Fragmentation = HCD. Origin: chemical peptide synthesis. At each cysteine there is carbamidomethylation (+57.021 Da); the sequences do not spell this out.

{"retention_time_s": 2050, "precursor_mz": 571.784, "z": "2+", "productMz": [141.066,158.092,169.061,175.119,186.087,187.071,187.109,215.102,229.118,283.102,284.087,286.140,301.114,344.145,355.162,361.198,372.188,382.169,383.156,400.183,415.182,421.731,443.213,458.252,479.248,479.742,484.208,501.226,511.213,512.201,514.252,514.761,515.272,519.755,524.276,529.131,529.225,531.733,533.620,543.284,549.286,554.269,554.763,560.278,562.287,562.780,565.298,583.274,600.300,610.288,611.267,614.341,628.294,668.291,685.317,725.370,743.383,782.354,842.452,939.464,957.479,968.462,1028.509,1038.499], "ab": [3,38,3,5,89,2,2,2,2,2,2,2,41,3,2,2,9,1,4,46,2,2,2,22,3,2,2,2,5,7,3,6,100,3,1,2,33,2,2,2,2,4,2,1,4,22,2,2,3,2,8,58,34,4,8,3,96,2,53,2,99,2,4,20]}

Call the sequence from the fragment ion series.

A neutral mass of 1141.553 Da follows from the precursor at m/z 571.784 with charge 2+.

In the y series, reading runs from the C-terminus and begins at water plus a proton (19.018):
y1 175.119: +156.101 = R
y2 361.198: +186.079 = W
y3 458.252: +97.054 = P
y4 515.272: +57.020 = G
y5 614.341: +99.069 = V
y6 743.383: +129.042 = E
y7 842.452: +99.069 = V
y8 957.479: +115.027 = D
y9 1028.509: +71.030 = A
Between the last y ion and the whole peptide (MH+): 114.05 = N

b series from the N-terminal end, starting value H+ (1.007):
b2 186.087: +185.080 = possibly A + N, or G + Q
b3 301.114: +115.027 = D
b4 400.183: +99.069 = V
b5 529.225: +129.042 = E
b6 628.294: +99.069 = V
b7 685.317: +57.023 = G
Mass difference, last b ion to MH+ minus H2O: 439.23 = a stretch of undetermined residues

Match = NADVEVGPWR, mass (calc.) = 1141.552 Da.

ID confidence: confident
Explained peaks: 158.092 (a2) | 169.061 (b2-NH3) | 175.119 (y1) | 186.087 (b2) | 187.071 (int. AD) | 187.109 (int. DV-CO) | 215.102 (int. DV) | 229.118 (int. VE) | 283.102 (b3-H2O) | 284.087 (b3-NH3) | 286.140 (int. ADV) | 301.114 (b3) | 344.145 (int. DVE) | 361.198 (y2) | 372.188 (a4) | 382.169 (b4-H2O) | 383.156 (b4-NH3) | 400.183 (b4) | 415.182 (int. ADVE) | 421.731 (y7++) | 443.213 (int. DVEV) | 458.252 (y3) | 479.248 (y8++) | 511.213 (b5-H2O) | 512.201 (b5-NH3) | 514.761 (y9++) | 515.272 (y4) | 529.225 (b5) | 562.780 (parent-H2O++) | 600.300 (a6) | 610.288 (b6-H2O) | 611.267 (b6-NH3) | 614.341 (y5) | 628.294 (b6) | 668.291 (b7-NH3) | 685.317 (b7) | 725.370 (y6-H2O) | 743.383 (y6) | 842.452 (y7) | 939.464 (y8-H2O) | 957.479 (y8) | 1028.509 (y9)